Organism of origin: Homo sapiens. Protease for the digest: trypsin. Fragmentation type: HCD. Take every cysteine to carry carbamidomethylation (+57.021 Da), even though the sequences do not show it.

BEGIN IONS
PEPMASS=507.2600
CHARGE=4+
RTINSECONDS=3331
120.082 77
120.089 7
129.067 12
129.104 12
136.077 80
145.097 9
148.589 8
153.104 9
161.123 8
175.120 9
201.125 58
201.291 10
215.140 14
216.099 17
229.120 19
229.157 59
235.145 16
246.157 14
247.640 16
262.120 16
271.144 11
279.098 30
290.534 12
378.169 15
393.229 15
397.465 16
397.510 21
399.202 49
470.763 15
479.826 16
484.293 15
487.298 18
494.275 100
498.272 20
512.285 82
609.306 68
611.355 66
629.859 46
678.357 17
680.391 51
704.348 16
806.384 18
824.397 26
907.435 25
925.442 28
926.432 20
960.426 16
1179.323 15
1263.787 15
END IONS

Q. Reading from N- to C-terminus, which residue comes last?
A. Residue: arginine (R).

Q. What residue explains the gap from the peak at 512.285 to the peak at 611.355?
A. Difference 99.070, in line with valine (V) (residue mass 99.068).

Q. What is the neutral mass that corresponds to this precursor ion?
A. Subtract 1.00728 from the m/z and multiply the result by 4: 2025.011 Da.

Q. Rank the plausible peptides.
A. GAQAAIVVYDITNTDTFAR
P(correct): 90%

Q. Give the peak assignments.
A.
F immonium	120.082
b2	129.067
Y immonium	136.077
y1	175.120
internal DI-CO	201.125
internal IT	215.140
internal TN	216.099
internal DI	229.120
y2	246.157
y4++	247.640
internal AQA	271.144
internal YD	279.098
internal VYD	378.169
y3	393.229
b5	399.202
a6	484.293
y4	494.275
b6	512.285
y5	609.306
b7	611.355
y7-H2O	806.384
y7	824.397
y8-H2O	907.435
y8	925.442